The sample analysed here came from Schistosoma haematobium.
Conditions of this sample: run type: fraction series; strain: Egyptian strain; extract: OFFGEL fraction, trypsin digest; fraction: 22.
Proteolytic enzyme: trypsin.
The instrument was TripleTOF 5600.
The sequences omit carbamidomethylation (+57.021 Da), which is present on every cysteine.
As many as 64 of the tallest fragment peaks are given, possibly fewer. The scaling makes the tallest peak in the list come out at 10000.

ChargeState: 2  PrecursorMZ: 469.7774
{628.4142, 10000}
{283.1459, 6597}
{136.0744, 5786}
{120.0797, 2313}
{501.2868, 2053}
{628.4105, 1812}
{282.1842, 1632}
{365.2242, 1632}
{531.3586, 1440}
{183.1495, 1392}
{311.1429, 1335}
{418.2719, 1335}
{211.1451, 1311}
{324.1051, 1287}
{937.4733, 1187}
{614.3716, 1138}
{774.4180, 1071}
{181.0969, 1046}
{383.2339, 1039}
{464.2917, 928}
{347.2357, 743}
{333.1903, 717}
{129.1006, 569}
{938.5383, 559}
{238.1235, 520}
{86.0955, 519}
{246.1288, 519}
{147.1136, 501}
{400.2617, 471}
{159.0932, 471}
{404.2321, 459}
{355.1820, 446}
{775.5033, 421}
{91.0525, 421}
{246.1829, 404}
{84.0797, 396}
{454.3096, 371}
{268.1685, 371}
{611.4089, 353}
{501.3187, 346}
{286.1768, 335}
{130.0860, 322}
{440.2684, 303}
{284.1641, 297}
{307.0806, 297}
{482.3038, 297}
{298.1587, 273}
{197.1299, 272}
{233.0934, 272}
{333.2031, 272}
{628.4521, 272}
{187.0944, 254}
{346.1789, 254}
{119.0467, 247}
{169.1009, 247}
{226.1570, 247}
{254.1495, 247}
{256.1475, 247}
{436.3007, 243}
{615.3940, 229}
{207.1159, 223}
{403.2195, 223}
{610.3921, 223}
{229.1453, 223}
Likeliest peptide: YFPLATVK [firm, 99%]
Modified residues: none; Molecular formula: C47H71N9O11; Calculated mass: 937.5273 Da; Mass error: +13.8 ppm; Share of listed intensity explained: 48%; Cleavages seen: 6 of 7; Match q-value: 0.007; Observed mass: 937.540 Da
Peak annotations:
{628.4142, 10000} ?
{283.1459, 6597} a2
{136.0744, 5786} Imm-Y
{120.0797, 2313} Imm-F
{501.2868, 2053} ?
{628.4105, 1812} y6
{282.1842, 1632} internal-PLA
{365.2242, 1632} ?
{531.3586, 1440} y5
{183.1495, 1392} ?
{311.1429, 1335} b2
{418.2719, 1335} y4
{211.1451, 1311} ?
{324.1051, 1287} ?
{937.4733, 1187} ?
{614.3716, 1138} ?
{774.4180, 1071} b7-H2O
{181.0969, 1046} ?
{383.2339, 1039} internal-PLAT
{464.2917, 928} ?
{347.2357, 743} y3
{333.1903, 717} ?
{129.1006, 569} y1-H2O
{938.5383, 559} parent
{238.1235, 520} ?
{86.0955, 519} Imm-L/I
{246.1288, 519} ?
{147.1136, 501} y1
{400.2617, 471} y4-H2O
{159.0932, 471} ?
{404.2321, 459} ?
{355.1820, 446} ?
{775.5033, 421} ?
{91.0525, 421} ?
{246.1829, 404} y2
{84.0797, 396} Imm-K-NH3
{454.3096, 371} ?
{268.1685, 371} internal-LAT-H2O
{611.4089, 353} ?
{501.3187, 346} ?
{286.1768, 335} internal-LAT
{130.0860, 322} y1-NH3
{440.2684, 303} ?
{284.1641, 297} ?
{307.0806, 297} ?
{482.3038, 297} internal-PLATV
{298.1587, 273} ?
{197.1299, 272} ?
{233.0934, 272} ?
{333.2031, 272} ?
{628.4521, 272} ?
{187.0944, 254} ?
{346.1789, 254} ?
{119.0467, 247} ?
{169.1009, 247} ?
{226.1570, 247} ?
{254.1495, 247} ?
{256.1475, 247} ?
{436.3007, 243} ?
{615.3940, 229} ?
{207.1159, 223} ?
{403.2195, 223} ?
{610.3921, 223} y6-H2O
{229.1453, 223} ?